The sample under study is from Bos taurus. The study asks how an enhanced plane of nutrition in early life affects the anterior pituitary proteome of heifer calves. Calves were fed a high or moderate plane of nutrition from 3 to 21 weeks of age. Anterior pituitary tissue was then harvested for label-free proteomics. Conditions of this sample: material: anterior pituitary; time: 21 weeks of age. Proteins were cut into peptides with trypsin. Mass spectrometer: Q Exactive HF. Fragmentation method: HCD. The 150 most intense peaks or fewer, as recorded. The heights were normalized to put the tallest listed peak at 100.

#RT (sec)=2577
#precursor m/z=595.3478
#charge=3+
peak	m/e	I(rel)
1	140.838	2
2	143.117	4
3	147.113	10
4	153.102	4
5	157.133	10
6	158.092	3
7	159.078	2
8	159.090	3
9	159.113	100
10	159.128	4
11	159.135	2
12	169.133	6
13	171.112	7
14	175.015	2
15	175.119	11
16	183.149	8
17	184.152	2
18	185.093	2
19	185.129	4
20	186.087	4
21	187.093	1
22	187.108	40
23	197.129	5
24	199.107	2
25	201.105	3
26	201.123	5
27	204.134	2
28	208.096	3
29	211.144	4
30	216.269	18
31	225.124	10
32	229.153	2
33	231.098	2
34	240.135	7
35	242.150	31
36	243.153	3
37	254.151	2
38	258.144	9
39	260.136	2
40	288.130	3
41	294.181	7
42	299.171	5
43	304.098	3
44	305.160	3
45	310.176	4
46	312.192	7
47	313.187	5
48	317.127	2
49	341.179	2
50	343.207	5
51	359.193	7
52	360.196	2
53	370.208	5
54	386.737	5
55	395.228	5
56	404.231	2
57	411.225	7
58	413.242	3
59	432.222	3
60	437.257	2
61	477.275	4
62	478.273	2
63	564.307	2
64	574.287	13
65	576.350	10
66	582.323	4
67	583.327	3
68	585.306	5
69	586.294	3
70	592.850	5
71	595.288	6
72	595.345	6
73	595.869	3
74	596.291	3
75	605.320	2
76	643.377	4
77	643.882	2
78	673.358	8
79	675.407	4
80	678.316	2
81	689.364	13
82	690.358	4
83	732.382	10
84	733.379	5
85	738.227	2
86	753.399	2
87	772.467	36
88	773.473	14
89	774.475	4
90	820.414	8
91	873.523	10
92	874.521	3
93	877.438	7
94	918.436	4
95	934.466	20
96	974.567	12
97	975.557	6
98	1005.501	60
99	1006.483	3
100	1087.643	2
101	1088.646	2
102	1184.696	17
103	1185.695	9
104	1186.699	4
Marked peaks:
y1 +R	175.119
y4 +SSK	477.275
y5 +V	576.350
y6 +V	675.407
y7 +P	772.467
y7++	386.737
y8 +T	873.523
y8++	437.257
y9 +T	974.567
y10 +L	1087.643
y11 +P	1184.696
y11++	592.850
y12++ +T	643.377
b2 +LQ	242.150
b3 +A	313.187
y1-NH3	158.092
b2-NH3	225.124
b6-H2O	582.323
precursor+++	595.345
internal ASV-H2O	240.135
internal ASV	258.144
internal TPL-H2O	294.181
internal TPL	312.192
internal ASVT	359.193
internal TPLT	413.242
b2 M+1	243.153
internal ASVT M+1	360.196
b6-H2O M+1	583.327
y12++ M+1	643.882
y7 M+1	773.473
y7 M+2	774.475
y8 M+1	874.521
y10 M+1	1088.646
y11 M+1	1185.695
y11 M+2	1186.699
Peptide candidates:
#1 LQASVTPLTTPVVSSKR, 99%
PTMs: none; Molecular formula: C78H138N22O25; Precursor mass error: +0.7 ppm; Matched intensity: 34%; Bonds covered: 12 of 16; From protein: Collagen alpha-3(VI) chain (COL6A3, E1BB91); Protein's organism: Bos taurus; Neutral mass: 1783.022 Da